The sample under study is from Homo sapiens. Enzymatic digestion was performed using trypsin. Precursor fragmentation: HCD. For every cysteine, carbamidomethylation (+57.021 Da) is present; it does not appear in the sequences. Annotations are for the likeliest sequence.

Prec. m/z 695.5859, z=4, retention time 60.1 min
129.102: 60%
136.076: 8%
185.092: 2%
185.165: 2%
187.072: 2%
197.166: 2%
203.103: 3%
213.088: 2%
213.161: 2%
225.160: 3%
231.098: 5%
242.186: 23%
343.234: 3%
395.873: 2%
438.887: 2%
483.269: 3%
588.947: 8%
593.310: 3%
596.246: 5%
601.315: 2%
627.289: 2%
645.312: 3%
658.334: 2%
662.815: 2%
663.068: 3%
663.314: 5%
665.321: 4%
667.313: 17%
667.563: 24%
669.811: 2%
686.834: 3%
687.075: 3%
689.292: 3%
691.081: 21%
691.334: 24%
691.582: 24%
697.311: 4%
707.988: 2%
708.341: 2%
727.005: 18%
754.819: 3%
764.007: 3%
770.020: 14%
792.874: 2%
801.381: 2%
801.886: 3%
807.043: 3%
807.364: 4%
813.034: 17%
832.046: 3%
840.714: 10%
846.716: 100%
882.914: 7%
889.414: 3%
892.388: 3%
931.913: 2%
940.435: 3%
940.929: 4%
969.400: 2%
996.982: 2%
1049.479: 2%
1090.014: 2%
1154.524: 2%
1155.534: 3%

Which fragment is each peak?
y10++ 593.310, y10+++ 395.873, y11+++ 438.887, y14++ 801.381, y15++ 882.914, y15+++ 588.947, y16++ 940.435, y16+++ 627.289, y17++ 996.982, y18+++ 707.988, y19++ 1090.014, y19+++ 727.005, y20++ 1154.524, y20+++ 770.020, y21+++ 813.034, y22+++ 846.716, y23+++ 889.414, y23++++ 667.313, b2 242.186, b3 343.234, b5 601.315, b6 658.334, y14-NH3++ 792.874, y16-NH3++ 931.913, b2-NH3 225.160, prec-H2O++++ 691.081, prec-NH3++++ 691.334, EG internal 187.072, TE-CO internal 203.103, TE-H2O internal 213.088, TE internal 231.098, imm(Y) 136.076, y23++++ iso1 667.563, prec-NH3++++ iso1 691.582, y14++ iso1 801.886, y16++ iso1 940.929

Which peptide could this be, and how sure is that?
LKTEEGEIDYSAEEGENRREATPR
Certainty: 99%